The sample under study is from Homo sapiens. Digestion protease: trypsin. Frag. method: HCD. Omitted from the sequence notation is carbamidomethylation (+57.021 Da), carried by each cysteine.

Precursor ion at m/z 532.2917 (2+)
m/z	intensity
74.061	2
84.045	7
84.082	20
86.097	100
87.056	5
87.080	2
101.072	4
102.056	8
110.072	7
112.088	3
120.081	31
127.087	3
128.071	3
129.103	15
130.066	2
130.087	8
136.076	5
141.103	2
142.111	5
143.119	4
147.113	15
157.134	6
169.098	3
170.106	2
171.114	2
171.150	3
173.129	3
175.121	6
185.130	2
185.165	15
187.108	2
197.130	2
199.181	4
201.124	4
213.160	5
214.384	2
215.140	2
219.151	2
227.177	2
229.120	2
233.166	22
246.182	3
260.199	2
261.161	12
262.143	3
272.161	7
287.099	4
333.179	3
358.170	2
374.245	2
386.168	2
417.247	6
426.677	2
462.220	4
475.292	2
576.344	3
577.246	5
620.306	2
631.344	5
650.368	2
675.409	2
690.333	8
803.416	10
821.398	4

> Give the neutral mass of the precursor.
Result 1062.569 Da; calc: (m/z − 1.00728) × 2.

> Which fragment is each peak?
147.11  y1 +K
262.14  y2 +D
333.18  y3 +A
462.22  y4 +E
577.25  y5 +D
690.33  y6 +L
803.42  y7 +I
261.16  b2 +LF
374.25  b3 +I
129.10  y1-H2O
130.09  y1-NH3
233.17  a2
199.18  int. IL-CO
201.12  int. LD-CO
227.18  int. IL
229.12  int. LD
84.05  Imm-E-H2O
84.08  Imm-K-NH3
86.10  Imm-L/I
102.06  Imm-E
120.08  Imm-F

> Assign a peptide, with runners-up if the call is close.
LFILDEADK - 0.90

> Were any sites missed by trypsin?
Count: 0.

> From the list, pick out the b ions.
b2 and b3.